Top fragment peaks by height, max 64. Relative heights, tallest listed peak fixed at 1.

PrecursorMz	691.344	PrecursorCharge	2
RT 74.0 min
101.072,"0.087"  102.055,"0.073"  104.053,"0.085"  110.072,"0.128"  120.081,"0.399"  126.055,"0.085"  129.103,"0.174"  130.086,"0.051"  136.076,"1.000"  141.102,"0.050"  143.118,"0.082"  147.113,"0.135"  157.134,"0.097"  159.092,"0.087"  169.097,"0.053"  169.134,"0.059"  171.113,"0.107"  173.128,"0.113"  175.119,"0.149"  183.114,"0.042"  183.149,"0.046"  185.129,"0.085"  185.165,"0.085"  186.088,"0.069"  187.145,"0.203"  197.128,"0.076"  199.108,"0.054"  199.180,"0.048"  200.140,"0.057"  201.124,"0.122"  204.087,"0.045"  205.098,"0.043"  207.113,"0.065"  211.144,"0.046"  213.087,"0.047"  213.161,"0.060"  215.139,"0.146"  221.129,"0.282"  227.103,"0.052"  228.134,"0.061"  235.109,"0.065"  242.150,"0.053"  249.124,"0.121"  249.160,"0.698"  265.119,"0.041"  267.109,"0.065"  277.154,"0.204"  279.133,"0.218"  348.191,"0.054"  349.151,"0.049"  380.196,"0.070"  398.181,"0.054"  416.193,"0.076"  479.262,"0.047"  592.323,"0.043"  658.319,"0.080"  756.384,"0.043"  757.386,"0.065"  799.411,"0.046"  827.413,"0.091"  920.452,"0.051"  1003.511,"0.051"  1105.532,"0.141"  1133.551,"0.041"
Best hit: YIANYVLEHPY - secure, 99%
Monoisotopic mass: 1380.6714 Da | Intensity explained: 42% | Bond coverage: 7 of 10 | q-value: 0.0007 | Protein: Carboxypeptidase B (Cpb1, B2RS76) | Taxon: Mus musculus
Explained peaks:
102.055,immonium E
110.072,immonium H
136.076,immonium Y
249.160,a2
277.154,b2
279.133,y2
348.191,b3
349.151,ANY internal
380.196,LEH internal
398.181,y3-H2O
416.193,y3
479.262,VLEH internal
658.319,y5
757.386,y6
920.452,y7
1105.532,y9

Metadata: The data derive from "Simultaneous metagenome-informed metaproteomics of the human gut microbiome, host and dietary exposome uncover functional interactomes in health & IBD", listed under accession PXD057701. The study covers Homo sapiens and Mus musculus. The peptides come from proteins digested with trypsin. Fragmentation: HCD.